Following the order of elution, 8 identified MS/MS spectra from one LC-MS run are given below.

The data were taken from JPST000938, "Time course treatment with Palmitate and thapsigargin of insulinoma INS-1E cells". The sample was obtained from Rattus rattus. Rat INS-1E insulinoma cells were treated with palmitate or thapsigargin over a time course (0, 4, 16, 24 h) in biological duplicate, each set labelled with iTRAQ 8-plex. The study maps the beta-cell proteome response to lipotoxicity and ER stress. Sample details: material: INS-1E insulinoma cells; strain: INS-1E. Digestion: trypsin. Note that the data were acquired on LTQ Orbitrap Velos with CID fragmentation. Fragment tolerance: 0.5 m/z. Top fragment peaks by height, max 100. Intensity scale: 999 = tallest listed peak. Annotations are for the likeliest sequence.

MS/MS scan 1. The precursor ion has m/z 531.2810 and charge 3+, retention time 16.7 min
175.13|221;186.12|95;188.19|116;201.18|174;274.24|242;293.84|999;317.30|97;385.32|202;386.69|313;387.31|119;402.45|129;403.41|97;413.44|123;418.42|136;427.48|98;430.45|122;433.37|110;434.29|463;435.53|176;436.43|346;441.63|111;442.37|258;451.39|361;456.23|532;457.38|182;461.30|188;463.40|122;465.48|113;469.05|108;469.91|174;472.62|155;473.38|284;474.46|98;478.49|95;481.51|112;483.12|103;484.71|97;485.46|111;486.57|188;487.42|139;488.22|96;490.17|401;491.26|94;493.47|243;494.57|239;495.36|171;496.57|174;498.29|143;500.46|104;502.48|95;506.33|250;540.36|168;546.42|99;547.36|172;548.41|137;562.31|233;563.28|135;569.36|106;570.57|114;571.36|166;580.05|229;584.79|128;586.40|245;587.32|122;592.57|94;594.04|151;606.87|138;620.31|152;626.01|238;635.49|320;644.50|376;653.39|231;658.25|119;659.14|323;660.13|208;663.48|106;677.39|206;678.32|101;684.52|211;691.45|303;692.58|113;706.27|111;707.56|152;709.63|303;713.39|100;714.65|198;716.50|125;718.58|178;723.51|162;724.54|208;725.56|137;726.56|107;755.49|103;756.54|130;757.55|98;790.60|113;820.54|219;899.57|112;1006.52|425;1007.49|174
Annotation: {"y1 +R": 175.13, "y4 +AAR": 473.38, "y5 +I": 586.40, "y5^2": 293.84, "y7^2 +AD": 386.69, "y8^2 +E": 451.39, "y10^2 +QE": 580.05, "b1 +(itraq8)-E": 434.29, "b2 +Q": 562.31, "b3 +E": 691.45, "b6 +EAD": 1006.52, "b10^2": 709.63, "y4+i": 474.46, "y5+i": 587.32, "b3+i": 692.58, "b6+i": 1007.49}
Top hit: (itraq8)-EQEEADIAARR [99%]
Mods: an iTRAQ 8-plex tag on the N-terminus
Protein match: Sorbin and SH3 domain containing 1 (Sorbs1, A0ABK0LDC1)
Location: 1068-1078
Observed mass: 1590.821 Da
Residues whose order the peaks leave open: A5-D6, A8-R10

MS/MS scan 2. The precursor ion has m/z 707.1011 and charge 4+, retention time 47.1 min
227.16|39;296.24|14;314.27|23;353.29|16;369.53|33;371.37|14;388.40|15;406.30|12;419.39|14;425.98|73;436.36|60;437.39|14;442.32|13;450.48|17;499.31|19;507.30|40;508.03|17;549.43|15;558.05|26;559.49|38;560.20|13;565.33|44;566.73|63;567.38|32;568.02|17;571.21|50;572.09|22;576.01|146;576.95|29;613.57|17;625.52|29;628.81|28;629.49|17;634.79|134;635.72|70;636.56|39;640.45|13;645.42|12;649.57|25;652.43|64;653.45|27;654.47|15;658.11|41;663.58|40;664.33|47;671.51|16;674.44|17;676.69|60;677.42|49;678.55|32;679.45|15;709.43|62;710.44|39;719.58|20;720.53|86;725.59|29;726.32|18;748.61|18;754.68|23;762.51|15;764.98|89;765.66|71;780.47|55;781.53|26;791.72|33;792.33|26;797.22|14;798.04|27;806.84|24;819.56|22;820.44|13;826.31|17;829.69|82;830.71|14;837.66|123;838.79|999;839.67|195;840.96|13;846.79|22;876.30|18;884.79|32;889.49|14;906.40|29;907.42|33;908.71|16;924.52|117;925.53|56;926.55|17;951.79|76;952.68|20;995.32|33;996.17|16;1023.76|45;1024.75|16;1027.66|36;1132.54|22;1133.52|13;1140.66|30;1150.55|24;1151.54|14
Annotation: {"y3 +FNR": 436.36, "y4 +E": 565.33, "y5 +S": 652.43, "y6 +G": 709.43, "y7 +A": 780.47, "y8 +G": 837.66, "y9 +S": 924.52, "y11 +PE": 1150.55, "y11^2": 576.01, "y12^2 +M(ox)": 649.57, "b7^2": 764.98, "b8^2 +M(ox)": 838.79, "b12^2": 1023.76, "y8-H2O": 819.56, "b8-H2O^2": 829.69, "y3+i": 437.39, "y5+i": 653.45, "y7+i": 781.53, "y8-H2O+i": 820.44, "y9+i": 925.53, "y11+i": 1151.54}
Top hit: (itraq8)-K(itraq8)IYQEEEM(ox)PESGAGSEFNR [99%]
Mods: an iTRAQ 8-plex tag on the N-terminus, an iTRAQ 8-plex tag on K1 and oxidation on M8
Protein match: General transcription factor IIF subunit 1 (Gtf2f1, Q6AY96)
Location: 55-73
Observed mass: 2824.375 Da
Residues whose order the peaks leave open: K1-E7, P9-E10, F17-R19

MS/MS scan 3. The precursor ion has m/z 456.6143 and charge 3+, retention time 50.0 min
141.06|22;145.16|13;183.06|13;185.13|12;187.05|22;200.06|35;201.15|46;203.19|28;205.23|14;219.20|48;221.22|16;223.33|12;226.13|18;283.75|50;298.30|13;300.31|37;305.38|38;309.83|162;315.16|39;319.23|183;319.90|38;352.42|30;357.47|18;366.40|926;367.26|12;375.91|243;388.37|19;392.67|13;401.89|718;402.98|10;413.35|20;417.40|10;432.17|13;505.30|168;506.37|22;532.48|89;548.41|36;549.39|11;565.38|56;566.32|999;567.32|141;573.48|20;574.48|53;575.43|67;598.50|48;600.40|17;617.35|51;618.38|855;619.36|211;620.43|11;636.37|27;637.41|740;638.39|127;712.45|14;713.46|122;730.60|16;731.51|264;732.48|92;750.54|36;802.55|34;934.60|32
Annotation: {"y2 +DK(itraq8)": 566.32, "y2^2": 283.75, "y3 +A": 637.41, "y3^2": 319.23, "y4 +I": 750.54, "y4^2": 375.91, "b2 +(itraq8)-AE": 505.30, "b3 +I": 618.38, "b3^2": 309.83, "b4 +I": 731.51, "b4^2": 366.40, "b5 +A": 802.55, "b5^2": 401.89, "y2-H2O": 548.41, "b4-H2O": 713.46, "b2+i": 506.37, "y2-H2O+i": 549.39, "y2+i": 567.32, "y3+i": 638.39, "b4+i": 732.48}
Top hit: (itraq8)-AEIIADK(itraq8) [99%]
Mods: an iTRAQ 8-plex tag on the N-terminus and an iTRAQ 8-plex tag on K7
Protein match: Heterogeneous nuclear ribonucleoprotein A0 (Hnrnpa0, A0ABK0LU98)
Location: 127-133
Observed mass: 1366.821 Da
Residues whose order the peaks leave open: A1-E2, D6-K7

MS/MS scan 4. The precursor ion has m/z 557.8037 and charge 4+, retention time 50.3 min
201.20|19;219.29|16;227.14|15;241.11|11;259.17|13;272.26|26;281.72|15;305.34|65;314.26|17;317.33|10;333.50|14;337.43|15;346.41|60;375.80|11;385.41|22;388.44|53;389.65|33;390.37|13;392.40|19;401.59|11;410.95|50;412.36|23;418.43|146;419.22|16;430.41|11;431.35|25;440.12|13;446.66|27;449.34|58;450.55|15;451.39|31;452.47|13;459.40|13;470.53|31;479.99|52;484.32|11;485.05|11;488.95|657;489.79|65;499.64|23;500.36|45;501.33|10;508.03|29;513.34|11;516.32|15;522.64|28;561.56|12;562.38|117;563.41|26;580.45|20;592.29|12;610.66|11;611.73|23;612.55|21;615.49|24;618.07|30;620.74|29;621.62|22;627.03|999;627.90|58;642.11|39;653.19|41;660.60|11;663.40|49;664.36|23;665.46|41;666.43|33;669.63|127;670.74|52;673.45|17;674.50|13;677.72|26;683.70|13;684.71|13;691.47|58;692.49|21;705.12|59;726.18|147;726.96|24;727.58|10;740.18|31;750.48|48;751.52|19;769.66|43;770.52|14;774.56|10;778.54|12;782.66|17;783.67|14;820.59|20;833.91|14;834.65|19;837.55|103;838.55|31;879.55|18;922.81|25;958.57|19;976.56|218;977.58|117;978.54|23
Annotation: {"y2 +PR": 272.26, "y3 +I": 385.41, "y4 +D": 500.36, "y5 +Y": 663.40, "y6 +S": 750.48, "y8 +PE": 976.56, "y8^2": 488.95, "y9^2 +K(itraq8)": 705.12, "y10^2 +E": 769.66, "b2 +(itraq8)-SG": 449.34, "b3 +L": 562.38, "b4 +E": 691.47, "b5 +E": 820.59, "b6^2 +K(itraq8)": 627.03, "b8^2 +PE": 740.18, "y4+i": 501.33, "b3+i": 563.41, "y5+i": 664.36, "b4+i": 692.49, "y6+i": 751.52, "y8+i": 977.58}
Top hit: (itraq8)-SGLEEK(itraq8)PESYDIPR [99%]
Mods: an iTRAQ 8-plex tag on the N-terminus and an iTRAQ 8-plex tag on K6
Protein match: COX15 homolog, cytochrome c oxidase assembly protein (Yeast), isoform CRA_a (Cox15, A6JHD6)
Location: 208-221
Observed mass: 2227.186 Da
Residues whose order the peaks leave open: S1-G2, P7-E8, P13-R14

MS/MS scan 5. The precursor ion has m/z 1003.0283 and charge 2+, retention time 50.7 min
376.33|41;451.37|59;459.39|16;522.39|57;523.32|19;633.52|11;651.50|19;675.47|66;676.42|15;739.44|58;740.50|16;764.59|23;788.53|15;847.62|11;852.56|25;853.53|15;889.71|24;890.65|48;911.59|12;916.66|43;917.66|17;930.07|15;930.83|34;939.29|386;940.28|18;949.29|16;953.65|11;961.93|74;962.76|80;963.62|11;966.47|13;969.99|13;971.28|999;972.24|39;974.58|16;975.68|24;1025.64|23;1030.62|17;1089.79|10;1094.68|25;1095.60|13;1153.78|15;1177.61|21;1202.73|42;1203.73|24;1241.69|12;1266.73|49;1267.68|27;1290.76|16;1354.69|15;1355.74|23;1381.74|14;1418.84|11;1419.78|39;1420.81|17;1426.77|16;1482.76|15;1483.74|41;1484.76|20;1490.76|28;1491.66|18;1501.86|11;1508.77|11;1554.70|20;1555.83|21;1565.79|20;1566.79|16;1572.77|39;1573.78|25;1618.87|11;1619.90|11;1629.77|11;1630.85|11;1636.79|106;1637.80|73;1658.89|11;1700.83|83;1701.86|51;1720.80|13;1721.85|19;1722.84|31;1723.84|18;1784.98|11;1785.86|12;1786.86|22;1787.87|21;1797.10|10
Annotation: {"y1 +K(itraq8)": 451.37, "y2 +A": 522.39, "y4 +LE": 764.59, "y6 +NM(ox)": 1025.64, "y8 +LQ": 1266.73, "b1 +(itraq8)-A": 376.33, "b4 +M(ox)TD": 739.44, "b5 +L": 852.56, "b7 +QN": 1094.68, "b10 +M(ox)LE": 1483.74, "b11 +A": 1554.70, "b4+i": 740.50, "b5+i": 853.53, "b7+i": 1095.60, "y8+i": 1267.68, "b10+i": 1484.76, "b11+i": 1555.83}
Top hit: (itraq8)-AM(ox)TDLQNM(ox)LEAK(itraq8) [90%]
Mods: an iTRAQ 8-plex tag on the N-terminus, oxidation on M2, oxidation on M8 and an iTRAQ 8-plex tag on K12
Protein match: Golgin A3 (Golga3, D3ZLD5)
Location: 479-490
Observed mass: 2004.042 Da
Residues whose order the peaks leave open: M2-D4, L9-E10

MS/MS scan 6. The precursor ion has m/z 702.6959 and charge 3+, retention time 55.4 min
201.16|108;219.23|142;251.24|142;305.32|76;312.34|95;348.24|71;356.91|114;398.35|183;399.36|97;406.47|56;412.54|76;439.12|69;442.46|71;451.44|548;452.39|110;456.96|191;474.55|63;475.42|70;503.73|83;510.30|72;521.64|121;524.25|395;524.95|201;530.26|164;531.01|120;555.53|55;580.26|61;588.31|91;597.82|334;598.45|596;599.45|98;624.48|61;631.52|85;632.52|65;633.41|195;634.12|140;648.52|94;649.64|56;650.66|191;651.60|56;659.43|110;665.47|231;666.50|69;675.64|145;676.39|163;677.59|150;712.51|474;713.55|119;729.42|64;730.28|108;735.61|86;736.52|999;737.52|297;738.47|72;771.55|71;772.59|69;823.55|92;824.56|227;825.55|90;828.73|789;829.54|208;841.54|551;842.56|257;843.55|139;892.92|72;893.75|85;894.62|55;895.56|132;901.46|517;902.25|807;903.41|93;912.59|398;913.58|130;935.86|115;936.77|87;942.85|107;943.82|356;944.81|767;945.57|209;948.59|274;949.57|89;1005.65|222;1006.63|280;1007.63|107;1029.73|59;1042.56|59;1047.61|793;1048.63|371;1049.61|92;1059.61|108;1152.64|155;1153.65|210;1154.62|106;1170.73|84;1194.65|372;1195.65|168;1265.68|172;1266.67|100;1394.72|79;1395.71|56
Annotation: {"y1 +K(itraq8)": 451.44, "y2 +M(ox)": 598.45, "y3 +N": 712.51, "y3^2": 356.91, "y4 +E": 841.54, "y5 +A": 912.59, "y5^2": 456.96, "y6 +F": 1059.61, "y6^2": 530.26, "b1 +(itraq8)-T": 406.47, "b3 +C(cam)V": 665.47, "b4 +A": 736.52, "b6 +PD": 948.59, "b7 +V": 1047.61, "b7^2": 524.25, "b8 +F": 1194.65, "b8^2": 597.82, "b9 +A": 1265.68, "b9^2": 633.41, "b10 +E": 1394.72, "b12^2 +NM(ox)": 828.73, "y4-H2O": 823.55, "y4-NH3": 824.56, "y5-NH3": 895.56, "y6-NH3": 1042.56, "b7-H2O": 1029.73, "b9-H2O^2": 624.48, "y1+i": 452.39, "y2+i": 599.45, "b3+i": 666.50, "y3+i": 713.55, "b4+i": 737.52, "y4-NH3+i": 825.55, "y4+i": 842.56, "y5+i": 913.58, "b6+i": 949.57, "b7+i": 1048.63, "b8+i": 1195.65, "b9+i": 1266.67, "b10+i": 1395.71}
Top hit: (itraq8)-TC(cam)VAPDVFAENM(ox)K(itraq8) [99%]
Mods: an iTRAQ 8-plex tag on the N-terminus, carbamidomethylation on C2, oxidation on M12 and an iTRAQ 8-plex tag on K13
Protein match: Hydroxymethylglutaryl-CoA synthase, cytoplasmic (Hmgcs1, P17425)
Location: 416-428
Observed mass: 2105.066 Da
Residues whose order the peaks leave open: C2-V3, P5-D6

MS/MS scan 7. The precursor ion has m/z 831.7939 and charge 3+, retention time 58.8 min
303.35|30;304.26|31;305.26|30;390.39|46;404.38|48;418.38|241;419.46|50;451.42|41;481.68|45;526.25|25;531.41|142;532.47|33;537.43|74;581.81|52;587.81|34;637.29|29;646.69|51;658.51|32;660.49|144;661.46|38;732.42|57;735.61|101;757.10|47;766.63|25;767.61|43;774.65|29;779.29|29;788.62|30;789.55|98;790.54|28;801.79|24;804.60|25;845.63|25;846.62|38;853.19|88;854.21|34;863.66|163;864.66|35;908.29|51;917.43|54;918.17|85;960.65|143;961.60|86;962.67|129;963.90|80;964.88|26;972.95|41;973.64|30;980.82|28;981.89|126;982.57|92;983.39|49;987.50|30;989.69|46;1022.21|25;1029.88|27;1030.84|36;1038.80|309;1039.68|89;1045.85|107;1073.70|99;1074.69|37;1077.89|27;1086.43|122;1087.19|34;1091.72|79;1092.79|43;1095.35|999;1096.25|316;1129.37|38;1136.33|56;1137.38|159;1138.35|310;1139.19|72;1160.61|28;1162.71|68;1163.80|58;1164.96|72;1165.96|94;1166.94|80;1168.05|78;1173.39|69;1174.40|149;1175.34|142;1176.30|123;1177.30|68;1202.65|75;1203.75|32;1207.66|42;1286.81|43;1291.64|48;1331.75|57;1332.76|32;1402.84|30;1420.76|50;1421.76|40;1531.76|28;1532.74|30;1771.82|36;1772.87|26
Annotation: {"y2 +QR": 303.35, "y3 +K(itraq8)": 735.61, "y4 +Q": 863.66, "y5 +V": 962.67, "y6 +E": 1091.72, "y7 +A": 1162.71, "y9 +EE": 1420.76, "y10^2 +I": 767.61, "y12^2 +GN": 853.19, "y14^2 +EE": 981.89, "y15^2 +L": 1038.80, "b1 +(itraq8)-L": 418.38, "b2 +L": 531.41, "b3 +E": 660.49, "b4 +E": 789.55, "b6 +GN": 960.65, "b7 +I": 1073.70, "b8 +E": 1202.65, "b9 +E": 1331.75, "b10 +A": 1402.84, "b11 +E": 1531.76, "b11^2": 766.63, "y4-H2O": 845.63, "a1": 390.39, "b1+i": 419.46, "b2+i": 532.47, "b3+i": 661.46, "b4+i": 790.54, "y4+i": 864.66, "b6+i": 961.60, "y6+i": 1092.79, "y7+i": 1163.80, "b8+i": 1203.75, "b9+i": 1332.76, "y9+i": 1421.76, "b11+i": 1532.74}
Top hit: (itraq8)-LLEEGNIEEAEVQK(itraq8)QR [99%]
Mods: an iTRAQ 8-plex tag on the N-terminus and an iTRAQ 8-plex tag on K14
Protein match: Oxysterol-binding protein (Osbpl3, D3ZHZ3)
Location: 815-830
Observed mass: 2492.360 Da
Residues whose order the peaks leave open: G5-N6, Q15-R16

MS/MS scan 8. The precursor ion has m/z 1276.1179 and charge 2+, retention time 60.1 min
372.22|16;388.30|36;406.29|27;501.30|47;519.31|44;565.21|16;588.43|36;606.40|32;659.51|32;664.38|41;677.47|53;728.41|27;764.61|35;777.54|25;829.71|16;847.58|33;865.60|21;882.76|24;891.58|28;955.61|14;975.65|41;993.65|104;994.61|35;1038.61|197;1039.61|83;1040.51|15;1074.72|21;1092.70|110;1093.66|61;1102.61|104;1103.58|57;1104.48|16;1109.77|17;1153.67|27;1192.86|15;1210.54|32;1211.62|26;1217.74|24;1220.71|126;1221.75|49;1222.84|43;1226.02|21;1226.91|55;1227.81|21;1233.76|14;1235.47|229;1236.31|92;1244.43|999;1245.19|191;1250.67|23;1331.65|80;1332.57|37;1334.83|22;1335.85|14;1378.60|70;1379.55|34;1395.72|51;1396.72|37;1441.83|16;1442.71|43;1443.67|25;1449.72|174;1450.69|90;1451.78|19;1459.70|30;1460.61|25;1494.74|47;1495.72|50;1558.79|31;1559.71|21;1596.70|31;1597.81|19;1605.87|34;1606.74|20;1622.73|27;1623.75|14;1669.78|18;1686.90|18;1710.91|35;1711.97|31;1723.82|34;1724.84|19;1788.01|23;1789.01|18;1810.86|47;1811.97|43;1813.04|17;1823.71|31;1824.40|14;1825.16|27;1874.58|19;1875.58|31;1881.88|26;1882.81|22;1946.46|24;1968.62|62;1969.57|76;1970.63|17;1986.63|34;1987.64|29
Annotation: {"y5": 728.41, "y8 +FNL": 1102.61, "y9 +D": 1217.74, "y11 +GG": 1331.65, "y12 +Q": 1459.70, "y13 +V": 1558.79, "y15 +TQ": 1788.01, "b1 +(itraq8)-T": 406.29, "b2 +I": 519.31, "b3 +S": 606.40, "b4 +A": 677.47, "b5 +S": 764.61, "b6 +T": 865.60, "b7 +Q": 993.65, "b8 +V": 1092.70, "b9 +Q": 1220.71, "b11 +GG": 1334.83, "b12 +D": 1449.72, "b14 +FN": 1710.91, "y12-NH3": 1442.71, "b3-H2O": 588.43, "b4-H2O": 659.51, "b6-H2O": 847.58, "b7-H2O": 975.65, "b8-H2O": 1074.72, "b7+i": 994.61, "b8+i": 1093.66, "y8+i": 1103.58, "b9+i": 1221.75, "y11+i": 1332.57, "b11+i": 1335.85, "y12-NH3+i": 1443.67, "b12+i": 1450.69, "y12+i": 1460.61, "y13+i": 1559.71, "b14+i": 1711.97, "y15+i": 1789.01}
Top hit: (itraq8)-TISASTQVQGGDFNLYENM(ox)R [99%]
Mods: an iTRAQ 8-plex tag on the N-terminus and oxidation on M19
Protein match: Dihydropyrimidinase-related protein 5 (Dpysl5, Q9JHU0)
Location: 412-431
Observed mass: 2550.221 Da
Residues whose order the peaks leave open: F13-N14, Y16-R20